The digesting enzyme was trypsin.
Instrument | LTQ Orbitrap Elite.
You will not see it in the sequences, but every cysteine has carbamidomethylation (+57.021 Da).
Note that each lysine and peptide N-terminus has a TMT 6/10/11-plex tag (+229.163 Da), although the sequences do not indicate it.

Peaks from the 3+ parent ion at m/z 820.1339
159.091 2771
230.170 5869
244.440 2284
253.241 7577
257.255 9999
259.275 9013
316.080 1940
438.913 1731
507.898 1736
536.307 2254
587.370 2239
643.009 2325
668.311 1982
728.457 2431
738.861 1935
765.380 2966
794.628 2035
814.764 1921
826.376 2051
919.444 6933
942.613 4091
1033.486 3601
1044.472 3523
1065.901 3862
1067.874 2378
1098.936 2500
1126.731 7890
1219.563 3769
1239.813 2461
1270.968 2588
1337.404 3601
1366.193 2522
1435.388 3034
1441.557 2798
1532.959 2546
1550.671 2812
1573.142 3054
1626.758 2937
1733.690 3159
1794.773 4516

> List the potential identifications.
* LKNQIALWNGPDNCK (confident, 99%)

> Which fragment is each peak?
  159.09 Imm-W
  230.17 whole tag
  536.31 y2
  765.38 y4
  919.44 y6
  942.61 b4
  1033.49 y7
  1126.73 b6
  1219.56 y8
  1239.81 b7

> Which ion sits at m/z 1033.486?
m/z 1033.486 is assigned as y7, that is, the last 7 residues (NGPDNCK), charge 1+.